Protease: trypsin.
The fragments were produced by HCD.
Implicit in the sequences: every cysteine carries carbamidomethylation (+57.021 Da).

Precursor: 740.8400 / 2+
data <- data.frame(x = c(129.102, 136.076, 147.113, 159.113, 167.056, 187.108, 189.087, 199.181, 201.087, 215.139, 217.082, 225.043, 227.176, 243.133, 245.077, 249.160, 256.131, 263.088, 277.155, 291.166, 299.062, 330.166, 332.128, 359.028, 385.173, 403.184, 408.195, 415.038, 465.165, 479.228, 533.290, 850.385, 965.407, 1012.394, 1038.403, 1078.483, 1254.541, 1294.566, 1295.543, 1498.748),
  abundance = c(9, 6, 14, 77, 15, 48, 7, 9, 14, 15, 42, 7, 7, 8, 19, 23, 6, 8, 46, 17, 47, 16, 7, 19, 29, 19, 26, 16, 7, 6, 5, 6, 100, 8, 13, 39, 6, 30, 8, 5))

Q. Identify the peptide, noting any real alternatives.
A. SVSEIN(deam)SDDELSGK (confidence 99%)

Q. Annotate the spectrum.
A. 147.113 = y1 | 291.166 = y3 | 533.290 = y5 | 850.385 = y8 | 965.407 = y9 | 1078.483 = y10 | 1294.566 = y12 | 187.108 = b2 | 403.184 = b4 | 129.102 = y1-H2O | 256.131 = b3-H2O | 385.173 = b4-H2O | 159.113 = a2 | 189.087 = internal SE-CO | 215.139 = internal EI-CO | 217.082 = internal SE | 243.133 = internal EI | 245.077 = internal DE | 330.166 = internal SEI